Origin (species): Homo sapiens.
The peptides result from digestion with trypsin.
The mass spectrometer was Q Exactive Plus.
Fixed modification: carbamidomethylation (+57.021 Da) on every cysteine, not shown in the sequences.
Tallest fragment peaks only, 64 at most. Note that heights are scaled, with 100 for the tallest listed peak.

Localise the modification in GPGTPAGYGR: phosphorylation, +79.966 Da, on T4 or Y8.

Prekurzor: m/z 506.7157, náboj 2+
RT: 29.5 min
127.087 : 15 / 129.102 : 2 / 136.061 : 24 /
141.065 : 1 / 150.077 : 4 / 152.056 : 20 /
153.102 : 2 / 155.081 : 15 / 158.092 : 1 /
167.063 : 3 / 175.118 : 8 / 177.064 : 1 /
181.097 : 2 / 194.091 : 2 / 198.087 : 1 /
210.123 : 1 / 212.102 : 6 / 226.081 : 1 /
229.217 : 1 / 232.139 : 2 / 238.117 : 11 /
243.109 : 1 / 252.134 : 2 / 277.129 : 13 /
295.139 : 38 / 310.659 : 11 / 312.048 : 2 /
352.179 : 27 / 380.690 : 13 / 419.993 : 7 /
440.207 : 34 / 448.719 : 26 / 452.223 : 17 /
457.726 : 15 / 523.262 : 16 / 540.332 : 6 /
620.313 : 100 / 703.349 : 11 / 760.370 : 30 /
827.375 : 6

The modification resides on T4; written in full, GPGT[+79.9663]PAGYGR. Fits T4, not Y8: y4 at 452.223, y5 at 523.262 and y6 at 620.313.

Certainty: secure, 99%
Peak annotations: 127.087: a2, 155.081: b2, 158.092: y1-NH3, 175.118: y1, 194.091: b3-H2O, 212.102: b3, 232.139: y2, 295.139: b4-H3PO4, 310.659: y6++, 352.179: y7-H3PO4++, 380.690: y8-H3PO4++, 452.223: y4, 457.726: prec-H3PO4++, 523.262: y5, 620.313: y6, 703.349: y7-H3PO4, 760.370: y8-H3PO4